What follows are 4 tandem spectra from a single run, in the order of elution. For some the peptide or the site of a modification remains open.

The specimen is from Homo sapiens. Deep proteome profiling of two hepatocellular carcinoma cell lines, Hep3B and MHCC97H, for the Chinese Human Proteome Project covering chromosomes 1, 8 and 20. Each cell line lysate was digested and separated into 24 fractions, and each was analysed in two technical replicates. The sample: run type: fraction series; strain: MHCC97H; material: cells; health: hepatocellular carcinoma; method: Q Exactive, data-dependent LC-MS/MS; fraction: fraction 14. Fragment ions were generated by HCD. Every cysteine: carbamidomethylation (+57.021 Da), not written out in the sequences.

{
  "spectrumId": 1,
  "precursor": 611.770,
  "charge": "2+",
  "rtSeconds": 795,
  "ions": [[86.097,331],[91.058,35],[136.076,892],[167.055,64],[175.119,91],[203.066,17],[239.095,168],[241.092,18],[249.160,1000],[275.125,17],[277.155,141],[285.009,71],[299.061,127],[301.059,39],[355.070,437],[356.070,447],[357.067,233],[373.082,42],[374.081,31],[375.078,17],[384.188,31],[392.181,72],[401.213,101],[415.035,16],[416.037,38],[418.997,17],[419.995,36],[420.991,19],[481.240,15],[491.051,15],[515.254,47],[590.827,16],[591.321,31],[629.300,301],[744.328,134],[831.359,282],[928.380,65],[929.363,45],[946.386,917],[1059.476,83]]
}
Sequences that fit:
#1 YIDSN[Deamidated]NNPER [98%]
Explained peaks: 175.119: y1 | 401.213: y3 | 515.254: y4 | 629.300: y5 | 744.328: y6 | 831.359: y7 | 946.386: y8 | 1059.476: y9 | 277.155: b2 | 392.181: b3 | 384.188: y3-NH3 | 928.380: y8-H2O | 929.363: y8-NH3 | 249.160: a2 | 203.066: internal-DS | 86.097: imm. L/I | 136.076: imm. Y

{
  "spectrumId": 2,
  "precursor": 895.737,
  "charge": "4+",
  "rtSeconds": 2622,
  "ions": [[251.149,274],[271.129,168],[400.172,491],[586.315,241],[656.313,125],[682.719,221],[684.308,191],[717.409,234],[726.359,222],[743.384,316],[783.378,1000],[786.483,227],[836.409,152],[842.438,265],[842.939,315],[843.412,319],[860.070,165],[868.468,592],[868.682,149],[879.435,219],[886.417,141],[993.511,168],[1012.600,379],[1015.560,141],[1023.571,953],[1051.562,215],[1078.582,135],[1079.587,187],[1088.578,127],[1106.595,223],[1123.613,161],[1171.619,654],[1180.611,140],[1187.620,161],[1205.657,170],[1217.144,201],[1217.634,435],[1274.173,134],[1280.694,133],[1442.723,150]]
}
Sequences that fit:
#1 GSLAAVAHAQSLVEAQPNVDKLVEDHLAVQSLIR as its M+1 isotope [55%]
Explained peaks: 786.483: y7 | 1280.694: y11 | 1023.571: y18++ | 682.719: y18+++ | 993.511: b11 | 1106.595: b12 | 1205.657: b13 | 1088.578: b12-H2O

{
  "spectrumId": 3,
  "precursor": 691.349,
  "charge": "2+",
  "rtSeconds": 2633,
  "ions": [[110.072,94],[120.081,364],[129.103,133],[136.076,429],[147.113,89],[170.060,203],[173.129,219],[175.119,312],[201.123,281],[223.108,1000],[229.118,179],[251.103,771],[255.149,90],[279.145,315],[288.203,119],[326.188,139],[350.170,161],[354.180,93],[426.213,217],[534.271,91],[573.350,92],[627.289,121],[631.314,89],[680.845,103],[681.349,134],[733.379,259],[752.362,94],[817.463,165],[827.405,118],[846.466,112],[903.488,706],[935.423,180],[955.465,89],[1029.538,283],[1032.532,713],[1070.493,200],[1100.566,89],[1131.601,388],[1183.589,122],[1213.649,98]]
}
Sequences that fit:
#1 SYVEGLCWVLR [99%]
Explained peaks: 175.119: y1 | 288.203: y2 | 573.350: y4 | 733.379: y5 | 846.466: y6 | 903.488: y7 | 1032.532: y8 | 1131.601: y9 | 251.103: b2 | 350.170: b3 | 631.314: b6-H2O | 223.108: a2 | 201.123: internal-VE-CO | 229.118: internal-VE | 136.076: imm. Y

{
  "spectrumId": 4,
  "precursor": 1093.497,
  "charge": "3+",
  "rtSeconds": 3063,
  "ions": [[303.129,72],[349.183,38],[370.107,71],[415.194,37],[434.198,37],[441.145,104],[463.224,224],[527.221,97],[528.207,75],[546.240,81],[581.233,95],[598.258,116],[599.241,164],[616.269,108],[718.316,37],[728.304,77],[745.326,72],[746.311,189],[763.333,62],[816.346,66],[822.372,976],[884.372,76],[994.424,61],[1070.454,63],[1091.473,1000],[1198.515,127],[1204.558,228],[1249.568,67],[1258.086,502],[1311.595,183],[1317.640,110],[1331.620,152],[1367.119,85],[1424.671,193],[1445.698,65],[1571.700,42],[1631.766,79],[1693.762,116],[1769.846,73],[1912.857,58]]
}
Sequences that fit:
#1 SNTGGQAFPQCVFDHWQILPGDPFDNSSR as its M+1 isotope [90%]
Explained peaks: 349.183: y3 | 463.224: y4 | 822.372: y7 | 994.424: y9 | 1091.473: y10 | 546.240: y10++ | 1204.558: y11 | 1317.640: y12 | 1445.698: y13 | 1631.766: y14 | 1258.086: y21++ | 1331.620: y22++ | 1367.119: y23++ | 303.129: b3 | 616.269: b7 | 763.333: b8 | 1249.568: y21-NH3++ | 527.221: b6-H2O | 528.207: b6-NH3 | 598.258: b7-H2O | 599.241: b7-NH3 | 745.326: b8-H2O | 746.311: b8-NH3